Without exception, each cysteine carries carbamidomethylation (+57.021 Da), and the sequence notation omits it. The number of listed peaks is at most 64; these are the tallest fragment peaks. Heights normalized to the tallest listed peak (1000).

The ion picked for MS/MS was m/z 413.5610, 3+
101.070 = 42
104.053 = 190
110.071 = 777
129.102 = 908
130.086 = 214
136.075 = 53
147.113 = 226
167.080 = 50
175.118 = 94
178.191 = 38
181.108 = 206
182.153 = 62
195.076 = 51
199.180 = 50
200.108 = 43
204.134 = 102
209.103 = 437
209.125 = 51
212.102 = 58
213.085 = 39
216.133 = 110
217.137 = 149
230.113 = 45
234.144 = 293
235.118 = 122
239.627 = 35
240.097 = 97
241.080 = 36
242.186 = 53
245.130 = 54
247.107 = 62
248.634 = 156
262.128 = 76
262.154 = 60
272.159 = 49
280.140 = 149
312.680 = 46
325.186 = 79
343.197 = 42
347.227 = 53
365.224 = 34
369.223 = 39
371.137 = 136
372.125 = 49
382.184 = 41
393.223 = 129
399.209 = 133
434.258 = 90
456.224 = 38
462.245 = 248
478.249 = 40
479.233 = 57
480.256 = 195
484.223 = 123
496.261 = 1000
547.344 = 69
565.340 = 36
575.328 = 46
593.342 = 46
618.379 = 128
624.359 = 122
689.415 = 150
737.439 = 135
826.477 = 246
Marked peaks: 175.118 is y1 +R; 262.154 is y2 +S; 399.209 is y3 +H; 200.108 is y3^2; 496.261 is y4 +P; 248.634 is y4^2; 624.359 is y5 +K; 312.680 is y5^2; 737.439 is y6 +L; 369.223 is y6^2; 382.184 is y3-17; 478.249 is y4-18; 479.233 is y4-17; 239.627 is y4-18^2; 240.097 is b2-18; 241.080 is b2-17; 371.137 is b3-18; 372.125 is b3-17; 484.223 is b4-18; 480.256 is b8-18^2; 101.070 is a1; 230.113 is a2; 217.137 is internal ML-28; 235.118 is internal PH; 242.186 is internal LK; 245.130 is internal ML; 104.053 is M immonium; 110.071 is H immonium
Suggested sequence: QEMLLKPHSR - 99%
Modified residues: none
Formula: C53H91N17O15S
Monoisotopic mass: 1237.6601 Da
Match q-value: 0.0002
Precursor neutral mass: 1237.661 Da

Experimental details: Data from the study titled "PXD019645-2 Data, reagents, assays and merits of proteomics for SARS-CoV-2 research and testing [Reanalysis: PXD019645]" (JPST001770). Digested with trypsin. Measurements were performed with Orbitrap Fusion Lumos as the instrument.